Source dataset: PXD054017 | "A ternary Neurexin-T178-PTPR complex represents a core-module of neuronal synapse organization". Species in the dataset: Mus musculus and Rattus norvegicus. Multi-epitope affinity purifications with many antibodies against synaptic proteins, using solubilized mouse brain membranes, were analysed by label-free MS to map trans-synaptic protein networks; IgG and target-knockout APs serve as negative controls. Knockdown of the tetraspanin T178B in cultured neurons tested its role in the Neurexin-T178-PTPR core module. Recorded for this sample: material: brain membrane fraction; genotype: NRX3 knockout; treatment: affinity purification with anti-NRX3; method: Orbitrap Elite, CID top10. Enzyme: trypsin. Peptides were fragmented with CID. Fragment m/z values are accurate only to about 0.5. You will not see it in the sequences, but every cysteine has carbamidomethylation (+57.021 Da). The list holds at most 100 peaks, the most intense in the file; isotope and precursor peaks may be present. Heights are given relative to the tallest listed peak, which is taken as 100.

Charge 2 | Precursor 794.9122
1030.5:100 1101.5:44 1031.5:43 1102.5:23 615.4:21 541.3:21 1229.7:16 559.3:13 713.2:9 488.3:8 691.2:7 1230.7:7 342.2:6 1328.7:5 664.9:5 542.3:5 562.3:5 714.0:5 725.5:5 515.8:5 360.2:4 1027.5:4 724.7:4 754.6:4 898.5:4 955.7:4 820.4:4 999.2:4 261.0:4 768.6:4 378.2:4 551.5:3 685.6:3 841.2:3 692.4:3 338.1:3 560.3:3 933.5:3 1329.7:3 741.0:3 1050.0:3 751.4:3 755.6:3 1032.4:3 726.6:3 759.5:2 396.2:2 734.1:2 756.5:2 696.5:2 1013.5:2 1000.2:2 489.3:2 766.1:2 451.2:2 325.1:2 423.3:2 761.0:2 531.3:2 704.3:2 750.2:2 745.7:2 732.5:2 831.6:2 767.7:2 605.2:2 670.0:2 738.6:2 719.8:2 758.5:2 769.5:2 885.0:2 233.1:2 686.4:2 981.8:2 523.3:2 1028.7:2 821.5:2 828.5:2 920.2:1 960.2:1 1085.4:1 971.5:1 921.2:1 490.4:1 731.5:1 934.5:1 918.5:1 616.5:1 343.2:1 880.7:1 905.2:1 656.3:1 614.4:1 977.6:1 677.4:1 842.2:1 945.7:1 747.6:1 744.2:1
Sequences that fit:
  YPVKAPLEEQQMR [almost certain]
Elemental formula: C70H113N19O21S
Precursor error: +1.2 ppm
Share of listed intensity explained: 72%
Bond coverage: 9 of 12
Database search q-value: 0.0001
Order not fixed by the main ion series: Q10-R13
Explained peaks: 562.3 y_4, 691.2 y_5 +E, 820.4 y_6 +E, 933.5 y_7 +L, 1030.5 y_8 +P, 515.8 y_8(2+), 1101.5 y_9 +A, 1229.7 y_10 +K, 615.4 y_10(2+), 1328.7 y_11 +V, 664.9 y_11(2+), 713.2 y_12(2+) +P, 261.0 b_2 +YP, 360.2 b_3 +V, 488.3 b_4 +K, 559.3 b_5 +A, 898.5 b_8 +PLE, 1027.5 b_9 +E, 1013.5 y_8-NH3, 342.2 b_3-H2O, 541.3 b_5-H2O, 751.4 b_7-H2O, 489.3 b_4 13C, 560.3 b_5 13C, 692.4 y_5 13C, 821.5 y_6 13C, 934.5 y_7 13C, 1031.5 y_8 13C, 1102.5 y_9 13C, 1230.7 y_10 13C, 1329.7 y_11 13C